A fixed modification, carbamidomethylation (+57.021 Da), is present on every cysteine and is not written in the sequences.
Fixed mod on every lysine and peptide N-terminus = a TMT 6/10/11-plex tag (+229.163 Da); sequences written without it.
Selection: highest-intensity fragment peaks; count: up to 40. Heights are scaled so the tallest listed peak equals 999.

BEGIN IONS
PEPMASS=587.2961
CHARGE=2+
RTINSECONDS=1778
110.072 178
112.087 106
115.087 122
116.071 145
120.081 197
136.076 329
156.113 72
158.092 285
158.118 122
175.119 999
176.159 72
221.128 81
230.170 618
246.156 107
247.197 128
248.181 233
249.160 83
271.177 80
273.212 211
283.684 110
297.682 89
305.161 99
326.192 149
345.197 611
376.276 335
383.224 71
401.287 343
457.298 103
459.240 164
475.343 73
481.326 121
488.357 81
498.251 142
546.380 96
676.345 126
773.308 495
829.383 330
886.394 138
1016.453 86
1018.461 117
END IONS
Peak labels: 175.119 [y1], 401.287 [y3], 676.345 [y5], 383.224 [b1], 498.251 [b2], 773.308 [b4], 886.394 [b5], 158.092 [y1-NH3], 271.177 [y2-NH3], 110.072 [immonium H], 112.087 [immonium R-NH3], 230.170 [cleaved tag]
Top candidate: H(ox)DCDLLR
Posterior probability: 90%
Other candidates: none found
Modified residues: oxidation on H1 | Monoisotopic mass: 1172.5811 Da | Cleavages seen: 5 of 6 | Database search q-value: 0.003 | Precursor neutral mass: 1172.578 Da

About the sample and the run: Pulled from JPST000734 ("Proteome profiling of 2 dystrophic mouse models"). In terms of species, the sample is from Mus musculus. Conditions of this sample: strain: C57BL/6 background; material: tibialis anterior muscle; health: mixed: healthy and Duchenne muscular dystrophy models; time: 80 weeks of age; multiplexed genotypes: wild type, mdx, mdx52 (3 mice each); fraction: IEF fraction 21. Digest: trypsin. Setup: Q Exactive, HCD.